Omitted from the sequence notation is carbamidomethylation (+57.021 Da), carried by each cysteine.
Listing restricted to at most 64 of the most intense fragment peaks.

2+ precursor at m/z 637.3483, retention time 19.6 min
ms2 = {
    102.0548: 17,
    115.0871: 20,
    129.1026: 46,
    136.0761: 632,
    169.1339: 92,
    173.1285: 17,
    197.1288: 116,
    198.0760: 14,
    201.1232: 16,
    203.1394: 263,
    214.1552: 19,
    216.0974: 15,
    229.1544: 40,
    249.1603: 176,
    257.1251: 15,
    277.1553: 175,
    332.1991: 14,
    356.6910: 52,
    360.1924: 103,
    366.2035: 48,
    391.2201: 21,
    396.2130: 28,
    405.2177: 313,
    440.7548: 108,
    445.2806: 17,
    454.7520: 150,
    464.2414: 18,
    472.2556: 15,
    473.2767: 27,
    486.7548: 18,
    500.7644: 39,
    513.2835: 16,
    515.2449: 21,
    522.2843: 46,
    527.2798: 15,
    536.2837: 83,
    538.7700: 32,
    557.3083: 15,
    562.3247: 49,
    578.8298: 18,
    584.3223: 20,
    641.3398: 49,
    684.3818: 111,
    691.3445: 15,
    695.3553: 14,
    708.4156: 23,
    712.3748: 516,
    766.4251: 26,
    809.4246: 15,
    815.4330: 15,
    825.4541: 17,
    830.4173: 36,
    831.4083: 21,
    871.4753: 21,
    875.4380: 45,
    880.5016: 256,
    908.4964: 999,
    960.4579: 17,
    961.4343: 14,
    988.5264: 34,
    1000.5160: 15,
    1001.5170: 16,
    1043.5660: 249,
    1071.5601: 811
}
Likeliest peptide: AERVGAGAPVYLA
Reliability: 99%
Mods: none
Formula: C57H92N16O17
Intensity explained: 86%
Bond coverage: 7 of 12
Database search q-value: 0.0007
Peptide ends: one end was not made by the enzyme
Residues whose order the peaks leave open: A1-G5, L12-A13
Assigned peaks:
102.0548 imm. E
136.0761 imm. Y
169.1339 internal PV-CO
197.1288 internal PV
203.1394 y(2)
249.1603 internal YL-CO
257.1251 internal GAGA
277.1553 internal YL
356.6910 b(8)++
360.1924 internal PVY
366.2035 y(3)
396.2130 b(9)-H2O++
405.2177 b(9)++
454.7520 b(10)++
473.2767 internal PVYL
513.2835 b(5)
527.2798 b(11)-H2O++
536.2837 b(11)++
562.3247 y(5)
584.3223 b(6)
641.3398 b(7)
684.3818 a(8)
695.3553 b(8)-NH3
712.3748 b(8)
809.4246 b(9)
880.5016 a(10)
908.4964 b(10)
1043.5660 a(11)
1071.5601 b(11)

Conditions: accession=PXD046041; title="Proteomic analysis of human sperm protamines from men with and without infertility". Sample from Homo sapiens. Proteolysis: chymotrypsin. Note that the instrument was Orbitrap Fusion Lumos.